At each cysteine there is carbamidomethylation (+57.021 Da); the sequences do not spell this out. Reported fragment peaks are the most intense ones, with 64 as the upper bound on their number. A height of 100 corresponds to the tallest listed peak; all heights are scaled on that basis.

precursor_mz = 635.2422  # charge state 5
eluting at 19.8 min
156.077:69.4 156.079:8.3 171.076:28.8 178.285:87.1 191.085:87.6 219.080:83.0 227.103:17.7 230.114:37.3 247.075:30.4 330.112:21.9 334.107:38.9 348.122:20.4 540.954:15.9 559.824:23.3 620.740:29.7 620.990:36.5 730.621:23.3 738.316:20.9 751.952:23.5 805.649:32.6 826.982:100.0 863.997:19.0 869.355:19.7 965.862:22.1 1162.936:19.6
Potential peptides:
#1 SMDMTQPEGEHSAHEGM(+15.99)EGMDMSHAESAH (25%)
#2 SMDMTQPEGEHSAHEGMEGM(+15.99)DMSHAESAH (25%)
#3 SMDM(+15.99)TQPEGEHSAHEGMEGMDMSHAESAH (10%)
The fragments leave the site open.
Observed mass: 3171.175 Da
Interpreted peaks (best match): y1 at 156.077; a2 at 191.085; b2 at 219.080; internal PE at 227.103; internal TQ at 230.114; internal MD at 247.075; internal DMT-18 at 330.112; b3 at 334.107; internal DMT at 348.122; y7 at 738.316; y23^3 at 826.982; y8 at 869.355

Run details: The biological material was derived from Escherichia coli. Sample conditions: run type: fraction series; strain: K12; material: affinity pull-down eluate from cell lysate; genotype: SPA-tagged yacL; treatment: anti-FLAG pull-down, bait YacL; extract: sulfo-SDA crosslinked tryptic peptides, peptide size exclusion fraction; fraction: SEC fraction 07. Peptides were produced with trypsin as the protease. Acquisition instrument: Orbitrap Fusion Lumos.